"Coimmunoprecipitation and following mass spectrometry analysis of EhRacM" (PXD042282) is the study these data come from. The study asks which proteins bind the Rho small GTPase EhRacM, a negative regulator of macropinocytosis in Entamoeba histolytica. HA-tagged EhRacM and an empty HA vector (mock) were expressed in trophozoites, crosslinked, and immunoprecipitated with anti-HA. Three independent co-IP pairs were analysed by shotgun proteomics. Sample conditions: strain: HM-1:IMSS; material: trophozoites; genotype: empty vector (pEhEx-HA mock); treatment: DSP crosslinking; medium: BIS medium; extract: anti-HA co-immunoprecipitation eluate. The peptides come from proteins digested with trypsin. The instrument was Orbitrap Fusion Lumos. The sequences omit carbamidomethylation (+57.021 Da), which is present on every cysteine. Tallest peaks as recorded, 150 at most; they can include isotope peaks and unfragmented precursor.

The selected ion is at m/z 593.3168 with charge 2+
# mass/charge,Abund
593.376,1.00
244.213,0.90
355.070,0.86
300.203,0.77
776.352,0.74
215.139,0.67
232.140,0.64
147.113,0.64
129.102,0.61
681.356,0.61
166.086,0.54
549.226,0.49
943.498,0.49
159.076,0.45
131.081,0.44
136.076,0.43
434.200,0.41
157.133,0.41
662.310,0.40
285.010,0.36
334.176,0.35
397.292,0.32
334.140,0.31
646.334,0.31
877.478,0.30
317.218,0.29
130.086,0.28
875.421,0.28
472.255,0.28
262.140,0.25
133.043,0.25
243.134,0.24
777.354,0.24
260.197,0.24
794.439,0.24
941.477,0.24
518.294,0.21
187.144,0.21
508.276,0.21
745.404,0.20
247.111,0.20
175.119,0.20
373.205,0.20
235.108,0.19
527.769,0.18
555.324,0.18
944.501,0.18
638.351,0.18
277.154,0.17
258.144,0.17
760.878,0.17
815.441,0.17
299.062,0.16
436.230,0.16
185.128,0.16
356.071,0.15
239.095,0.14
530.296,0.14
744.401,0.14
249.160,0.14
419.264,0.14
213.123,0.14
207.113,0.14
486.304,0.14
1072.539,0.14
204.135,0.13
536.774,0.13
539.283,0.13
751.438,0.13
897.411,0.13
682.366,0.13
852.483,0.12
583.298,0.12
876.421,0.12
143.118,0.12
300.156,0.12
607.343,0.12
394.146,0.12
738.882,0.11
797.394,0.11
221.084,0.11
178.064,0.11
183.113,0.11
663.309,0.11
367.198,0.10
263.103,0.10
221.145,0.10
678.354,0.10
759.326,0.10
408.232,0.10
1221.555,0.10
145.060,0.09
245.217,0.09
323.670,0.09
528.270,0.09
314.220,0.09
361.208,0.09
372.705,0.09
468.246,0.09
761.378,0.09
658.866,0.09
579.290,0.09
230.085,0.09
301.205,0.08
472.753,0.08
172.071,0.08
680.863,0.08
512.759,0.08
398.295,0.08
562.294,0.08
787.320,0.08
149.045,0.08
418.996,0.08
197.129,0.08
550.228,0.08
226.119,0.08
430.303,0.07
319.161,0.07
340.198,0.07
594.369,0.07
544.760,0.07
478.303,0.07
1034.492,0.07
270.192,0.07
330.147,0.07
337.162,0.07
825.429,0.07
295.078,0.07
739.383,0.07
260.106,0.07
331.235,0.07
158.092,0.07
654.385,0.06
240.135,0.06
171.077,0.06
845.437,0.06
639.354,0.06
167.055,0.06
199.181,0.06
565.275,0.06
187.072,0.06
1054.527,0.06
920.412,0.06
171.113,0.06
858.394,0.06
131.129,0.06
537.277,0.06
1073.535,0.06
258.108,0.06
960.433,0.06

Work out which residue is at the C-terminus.
K = lysine.

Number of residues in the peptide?
It contains 11 residues.

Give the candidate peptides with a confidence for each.
LEGAAHVFVDK
Estimated confidence: 99%

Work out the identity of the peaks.
y1: 147.11
y2: 262.14
y3: 361.21
y4: 508.28
y5: 607.34
y6: 744.40
y6^2: 372.71
y7: 815.44
y9: 943.50
y9^2: 472.26
y10: 1072.54
y10^2: 536.77
b2: 243.13
b3: 300.16
b6: 579.29
b7: 678.35
b8: 825.43
y1-18: 129.10
y1-17: 130.09
y10-18: 1054.53
y10-18^2: 527.77
a2: 215.14
y9^2 M+1: 472.75
y10-18^2 M+1: 528.27
y10^2 M+1: 537.28
y9 M+1: 944.50
y10 M+1: 1073.54
Looks chimeric with: VM[Oxidation]M[Oxidation]LYGGGSIK, 2+, precursor 594.29. Ions: b2 247.11, y2 260.20, b3 394.15, y6 518.29, y7 681.36, y8 794.44, y9 941.48